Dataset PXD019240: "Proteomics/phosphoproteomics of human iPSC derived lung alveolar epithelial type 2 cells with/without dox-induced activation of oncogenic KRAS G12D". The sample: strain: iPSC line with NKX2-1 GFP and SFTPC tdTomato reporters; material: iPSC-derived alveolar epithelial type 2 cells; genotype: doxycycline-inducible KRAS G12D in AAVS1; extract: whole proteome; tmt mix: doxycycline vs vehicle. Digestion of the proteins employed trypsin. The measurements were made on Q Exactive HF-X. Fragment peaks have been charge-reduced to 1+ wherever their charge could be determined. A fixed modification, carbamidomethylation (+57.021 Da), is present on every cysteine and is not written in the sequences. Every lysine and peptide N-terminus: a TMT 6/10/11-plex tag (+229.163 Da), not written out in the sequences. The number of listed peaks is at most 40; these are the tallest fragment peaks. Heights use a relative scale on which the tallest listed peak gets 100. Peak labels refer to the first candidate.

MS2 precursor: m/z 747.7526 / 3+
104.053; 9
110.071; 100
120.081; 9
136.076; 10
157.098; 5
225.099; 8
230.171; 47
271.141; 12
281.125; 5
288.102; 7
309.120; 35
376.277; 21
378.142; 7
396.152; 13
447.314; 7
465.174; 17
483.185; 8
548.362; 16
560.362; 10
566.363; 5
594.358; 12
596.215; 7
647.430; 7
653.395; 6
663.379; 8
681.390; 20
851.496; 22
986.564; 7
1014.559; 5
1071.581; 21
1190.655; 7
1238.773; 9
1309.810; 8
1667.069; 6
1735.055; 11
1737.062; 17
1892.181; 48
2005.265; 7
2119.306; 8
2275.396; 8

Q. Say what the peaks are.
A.
* 376.28 = y1 +K
* 447.31 = y2 +A
* 548.36 = y3 +T
* 647.43 = y4 +V
* 594.36 = b4
* 681.39 = b5 +S
* 851.50 = b7 +LG
* 1014.56 = b8 +Y
* 1071.58 = b9 +G
* 663.38 = b5-H2O
* 566.36 = a4
* 653.40 = a5
* 986.56 = a8
* 225.10 = HS internal
* 110.07 = imm(H)
* 120.08 = imm(F)
* 136.08 = imm(Y)
* 230.17 = intact tag

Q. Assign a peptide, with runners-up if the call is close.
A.
1. VAGHSLGYGFVNYVTAK [0.99]

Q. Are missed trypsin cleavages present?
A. Count: 0.

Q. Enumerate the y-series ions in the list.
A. y1, y2, y3 and y4.